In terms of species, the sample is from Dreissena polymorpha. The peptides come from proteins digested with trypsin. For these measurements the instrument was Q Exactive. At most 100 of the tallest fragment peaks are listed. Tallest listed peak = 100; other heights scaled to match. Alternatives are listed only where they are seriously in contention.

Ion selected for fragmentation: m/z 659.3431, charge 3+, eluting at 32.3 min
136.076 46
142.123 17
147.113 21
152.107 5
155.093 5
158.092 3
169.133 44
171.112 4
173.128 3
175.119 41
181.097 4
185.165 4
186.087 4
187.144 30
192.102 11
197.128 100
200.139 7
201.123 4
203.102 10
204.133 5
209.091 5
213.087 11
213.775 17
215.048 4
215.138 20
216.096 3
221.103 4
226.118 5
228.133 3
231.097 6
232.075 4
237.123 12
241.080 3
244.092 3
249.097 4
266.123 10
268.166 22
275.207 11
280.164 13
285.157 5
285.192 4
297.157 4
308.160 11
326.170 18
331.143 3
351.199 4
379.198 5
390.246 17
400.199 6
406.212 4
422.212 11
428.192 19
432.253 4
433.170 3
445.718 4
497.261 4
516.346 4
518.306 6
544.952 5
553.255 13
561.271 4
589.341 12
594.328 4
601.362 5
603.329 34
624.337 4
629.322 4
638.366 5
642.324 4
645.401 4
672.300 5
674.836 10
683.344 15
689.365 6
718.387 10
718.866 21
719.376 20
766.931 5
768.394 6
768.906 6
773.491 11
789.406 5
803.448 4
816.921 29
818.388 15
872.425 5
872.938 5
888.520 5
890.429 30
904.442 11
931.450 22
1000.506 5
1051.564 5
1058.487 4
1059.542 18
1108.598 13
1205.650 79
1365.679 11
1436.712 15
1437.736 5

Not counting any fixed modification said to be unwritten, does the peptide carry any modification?
Yes, the following: carbamidomethylation on C7.

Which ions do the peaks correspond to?
y1+ +K 147.113; y2+ +K 275.207; y4+ +QL 516.346; y5+ +E 645.401; y6+ +K 773.491; y7+ +D 888.520; y8+ +Y 1051.564; y9+ +G 1108.598; y10+ +P 1205.650; y10++ 603.329; y11+ +C[+57.0215] 1365.679; y11++ 683.344; y12+ +A 1436.712; y12++ 718.866; y13++ +V 768.394; y14++ +P 816.921; y14+++ 544.952; b2+ +LT 215.138; y10-H2O++ 594.328; y11-NH3++ 674.836; y15-H2O++ 872.425; y15-NH3++ 872.938; b2-H2O+ 197.128; b3-H2O+ 326.170; a2+ 187.144; int(VA) 171.112; int(TE-CO) 203.102; int(TE-H2O) 213.087; int(TE) 231.097; int(AC[+57.0215]) 232.075; int(PVA) 268.166; int(VAC[+57.0215]) 331.143; int(PVAC[+57.0215]) 428.192; int(PGYD) 433.170; imm(Y) 136.076

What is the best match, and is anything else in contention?
LTEPVAC[+57.0215]PGYDKEQLKK
Estimated confidence: 0.99
Alternative assignments: none